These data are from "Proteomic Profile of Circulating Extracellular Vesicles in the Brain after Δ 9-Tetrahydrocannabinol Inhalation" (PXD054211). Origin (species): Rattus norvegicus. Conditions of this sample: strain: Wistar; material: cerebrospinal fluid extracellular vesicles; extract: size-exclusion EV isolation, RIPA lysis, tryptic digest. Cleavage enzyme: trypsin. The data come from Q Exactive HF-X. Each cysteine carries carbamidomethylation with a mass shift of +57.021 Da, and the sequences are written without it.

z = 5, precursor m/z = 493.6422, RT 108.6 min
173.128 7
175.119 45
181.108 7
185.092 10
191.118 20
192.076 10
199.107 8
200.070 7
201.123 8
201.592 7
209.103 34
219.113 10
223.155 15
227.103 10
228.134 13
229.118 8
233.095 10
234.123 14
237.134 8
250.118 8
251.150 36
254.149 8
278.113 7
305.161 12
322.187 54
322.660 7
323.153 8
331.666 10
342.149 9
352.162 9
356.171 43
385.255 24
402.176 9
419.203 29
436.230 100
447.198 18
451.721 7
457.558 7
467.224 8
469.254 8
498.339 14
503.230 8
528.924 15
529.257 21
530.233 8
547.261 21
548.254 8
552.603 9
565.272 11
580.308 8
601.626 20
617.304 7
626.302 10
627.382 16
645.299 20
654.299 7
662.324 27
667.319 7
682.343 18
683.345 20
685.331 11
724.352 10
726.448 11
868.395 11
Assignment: FAHLSELHCDKLHVDPENFR, 0.99
Chemical formula: C109H162N32O32S
Precursor mass error: -0.3 ppm
Explained intensity: 63%
Backbone bonds with an ion: 10 of 19
Annotation: 173.128 is int LS-CO, 175.119 is y1, 181.108 is int AH-CO, 191.118 is a2, 199.107 is int PE-CO, 201.123 is int LS, 209.103 is int AH, 219.113 is b2, 223.155 is int HL-CO, 227.103 is int PE, 237.134 is int HV, 251.150 is int HL, 305.161 is y2-NH3, 322.187 is y2, 322.660 is y5-H2O++, 323.153 is y5-NH3++, 331.666 is y5++, 352.162 is int HVD, 356.171 is b3, 419.203 is y3-NH3, 436.230 is y3, 467.224 is int HLSE, 469.254 is b4, 547.261 is y4-H2O, 548.254 is b9++, 565.272 is y4, 601.626 is b15+++, 645.299 is y5-NH3, 662.324 is y5, 667.319 is b6-H2O, 685.331 is b6